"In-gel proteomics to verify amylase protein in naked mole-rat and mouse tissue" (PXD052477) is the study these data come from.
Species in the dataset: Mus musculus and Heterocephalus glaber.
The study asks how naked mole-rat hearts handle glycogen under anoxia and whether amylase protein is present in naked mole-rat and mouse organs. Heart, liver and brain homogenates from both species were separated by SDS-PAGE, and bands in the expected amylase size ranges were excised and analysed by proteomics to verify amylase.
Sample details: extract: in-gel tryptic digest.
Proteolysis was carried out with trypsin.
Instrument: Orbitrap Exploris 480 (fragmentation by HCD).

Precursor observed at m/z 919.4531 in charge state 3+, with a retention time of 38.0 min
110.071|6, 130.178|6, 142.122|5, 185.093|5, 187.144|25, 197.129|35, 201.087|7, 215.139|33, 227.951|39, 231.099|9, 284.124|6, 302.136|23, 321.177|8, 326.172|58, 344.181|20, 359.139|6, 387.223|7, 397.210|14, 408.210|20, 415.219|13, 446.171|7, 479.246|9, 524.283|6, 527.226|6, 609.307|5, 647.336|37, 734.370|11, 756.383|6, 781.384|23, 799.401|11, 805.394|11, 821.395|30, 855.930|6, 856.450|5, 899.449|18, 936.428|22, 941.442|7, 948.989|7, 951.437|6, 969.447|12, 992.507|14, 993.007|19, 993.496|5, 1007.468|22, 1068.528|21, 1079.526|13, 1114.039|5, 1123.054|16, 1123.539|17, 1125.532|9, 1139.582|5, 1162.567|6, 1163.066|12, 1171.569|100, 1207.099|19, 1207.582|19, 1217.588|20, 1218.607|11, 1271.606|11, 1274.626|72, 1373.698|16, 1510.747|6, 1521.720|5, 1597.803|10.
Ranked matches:
- LTEAPSC[Propionamide]SVSISHVGPIADSSPAASSSK	90%
Modified residues: propionamide on C7; Elemental formula: C115H190N32O44S; Monoisotopic mass: 2755.3334 Da; Error: +1.5 ppm; Explained intensity: 81%; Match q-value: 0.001; Source protein: PHD finger protein 24 (Phf24, Q80TL4); Residues: 328-355; Protein's organism: Mus musculus; Observed mass: 2755.337 Da; Order not shown by the fragments: L1-T2, P16-I17, P22-A23, S26-K28
Fragment ions: 110.071 is immonium H; 185.093 is internal PS; 187.144 is a2; 197.129 is b2-H2O; 201.087 is internal EA; 215.139 is b2; 231.099 is internal TE; 284.124 is internal TEA-H2O; 302.136 is internal TEA; 321.177 is y3; 326.172 is b3-H2O; 344.181 is b3; 359.139 is internal PSC[Propionamide]; 387.223 is a4; 397.210 is b4-H2O; 408.210 is y4; 415.219 is b4; 446.171 is internal PSC[Propionamide]S; 479.246 is y5; 609.307 is y13(2+); 647.336 is y7; 734.370 is y8; 799.401 is y17(2+); 821.395 is y9; 855.930 is y18(2+); 899.449 is y19(2+); 936.428 is y10; 941.442 is b9-H2O; 948.989 is y20(2+); 992.507 is y21(2+); 993.007 is y21(2+) M+1; 1007.468 is y11; 1079.526 is y22(2+); 1114.039 is y23-H2O(2+); 1123.054 is y23(2+); 1162.567 is y24-H2O(2+); 1163.066 is y24-NH3(2+); 1171.569 is y24(2+); 1207.099 is y25(2+); 1217.588 is y13; 1218.607 is b25(2+); 1271.606 is y26(2+); 1274.626 is y14; 1373.698 is y15; 1510.747 is y16; 1521.720 is b15-H2O; 1597.803 is y17